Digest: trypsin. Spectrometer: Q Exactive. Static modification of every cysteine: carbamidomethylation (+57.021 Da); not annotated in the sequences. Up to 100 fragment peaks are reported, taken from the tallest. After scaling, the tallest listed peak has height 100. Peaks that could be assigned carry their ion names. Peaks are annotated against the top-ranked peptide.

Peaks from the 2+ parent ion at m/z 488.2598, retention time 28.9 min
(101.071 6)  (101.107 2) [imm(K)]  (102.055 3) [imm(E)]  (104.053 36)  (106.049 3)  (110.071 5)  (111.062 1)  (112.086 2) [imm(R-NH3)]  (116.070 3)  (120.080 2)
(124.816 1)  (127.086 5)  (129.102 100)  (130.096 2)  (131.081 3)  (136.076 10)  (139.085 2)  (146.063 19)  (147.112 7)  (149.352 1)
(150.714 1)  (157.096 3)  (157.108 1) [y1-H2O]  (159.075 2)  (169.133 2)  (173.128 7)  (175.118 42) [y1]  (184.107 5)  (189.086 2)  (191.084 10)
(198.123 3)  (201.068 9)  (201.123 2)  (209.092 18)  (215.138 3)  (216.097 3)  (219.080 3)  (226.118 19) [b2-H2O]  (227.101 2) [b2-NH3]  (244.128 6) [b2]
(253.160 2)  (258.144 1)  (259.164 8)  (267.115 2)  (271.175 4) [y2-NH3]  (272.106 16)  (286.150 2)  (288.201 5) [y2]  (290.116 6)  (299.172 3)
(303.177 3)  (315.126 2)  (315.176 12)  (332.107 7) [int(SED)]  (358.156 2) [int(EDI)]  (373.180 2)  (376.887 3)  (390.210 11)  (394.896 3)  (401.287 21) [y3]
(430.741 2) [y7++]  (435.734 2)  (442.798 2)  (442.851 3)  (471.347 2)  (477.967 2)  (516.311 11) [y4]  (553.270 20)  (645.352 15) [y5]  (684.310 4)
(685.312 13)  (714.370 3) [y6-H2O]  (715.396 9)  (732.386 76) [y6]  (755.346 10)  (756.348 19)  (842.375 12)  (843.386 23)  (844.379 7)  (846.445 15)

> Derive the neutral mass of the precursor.
A neutral mass of 974.505 Da follows from (m/z − 1.00728) × 2.

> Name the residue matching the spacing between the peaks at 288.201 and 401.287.
The distance between the peaks is 113.086, which fits the residue mass of leucine or isoleucine (L/I), 113.084.

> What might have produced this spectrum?
DKSEDILR (0.99)
Probably mixed in: MSAM[+15.9949]FSQR [z=2] - b2 219.080, b3 290.116, y2 303.177, y3 390.210, y5 684.310, y6 755.346, y7 842.375